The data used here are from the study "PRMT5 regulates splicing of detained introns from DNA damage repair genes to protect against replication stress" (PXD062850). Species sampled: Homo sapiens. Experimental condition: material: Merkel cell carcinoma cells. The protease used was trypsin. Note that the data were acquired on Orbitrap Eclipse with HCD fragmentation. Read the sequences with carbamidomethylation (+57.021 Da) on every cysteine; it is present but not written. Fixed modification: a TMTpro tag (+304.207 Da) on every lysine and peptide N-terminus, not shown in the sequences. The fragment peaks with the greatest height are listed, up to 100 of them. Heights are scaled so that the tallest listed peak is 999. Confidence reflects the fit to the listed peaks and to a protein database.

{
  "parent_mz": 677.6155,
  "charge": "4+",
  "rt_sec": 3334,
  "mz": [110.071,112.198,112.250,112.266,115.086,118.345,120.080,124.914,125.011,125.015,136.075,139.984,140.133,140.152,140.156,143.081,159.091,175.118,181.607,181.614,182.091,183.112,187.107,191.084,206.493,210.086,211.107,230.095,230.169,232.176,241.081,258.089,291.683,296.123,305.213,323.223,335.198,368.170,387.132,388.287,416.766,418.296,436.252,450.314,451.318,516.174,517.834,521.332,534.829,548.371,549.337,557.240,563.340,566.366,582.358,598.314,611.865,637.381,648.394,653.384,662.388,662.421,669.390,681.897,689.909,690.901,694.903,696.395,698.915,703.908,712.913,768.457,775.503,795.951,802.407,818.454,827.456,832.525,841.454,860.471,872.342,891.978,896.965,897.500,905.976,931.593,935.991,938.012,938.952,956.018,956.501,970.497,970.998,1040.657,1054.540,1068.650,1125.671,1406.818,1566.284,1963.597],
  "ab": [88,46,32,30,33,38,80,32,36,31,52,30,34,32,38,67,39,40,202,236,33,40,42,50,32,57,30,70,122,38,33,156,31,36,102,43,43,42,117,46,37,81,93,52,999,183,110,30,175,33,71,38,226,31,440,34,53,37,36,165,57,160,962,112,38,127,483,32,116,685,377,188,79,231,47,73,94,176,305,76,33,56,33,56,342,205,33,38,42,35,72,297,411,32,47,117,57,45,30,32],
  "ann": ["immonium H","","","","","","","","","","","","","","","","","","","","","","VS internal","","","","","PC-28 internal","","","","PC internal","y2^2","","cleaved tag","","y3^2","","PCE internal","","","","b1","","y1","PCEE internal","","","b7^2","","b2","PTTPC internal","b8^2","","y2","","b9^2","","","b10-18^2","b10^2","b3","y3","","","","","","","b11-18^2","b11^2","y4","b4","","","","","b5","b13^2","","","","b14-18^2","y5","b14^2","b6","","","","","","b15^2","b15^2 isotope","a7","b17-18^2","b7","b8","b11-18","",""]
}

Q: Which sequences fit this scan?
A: MLLIGVHGPTTPCEEVSMK [0.99]

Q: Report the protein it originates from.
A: Filamin-B (FLNB, O75369), residues 2544 to 2562.

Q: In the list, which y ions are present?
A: y1, y2, y3, y4 and y5.

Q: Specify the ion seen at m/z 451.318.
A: Peak at m/z 451.318, assigned y1: the last residue (K), charge 1+.

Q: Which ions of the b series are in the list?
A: b1, b2, b3, b4, b5, b6, b7, b8, b9, b10, b11, b13, b14 and b15.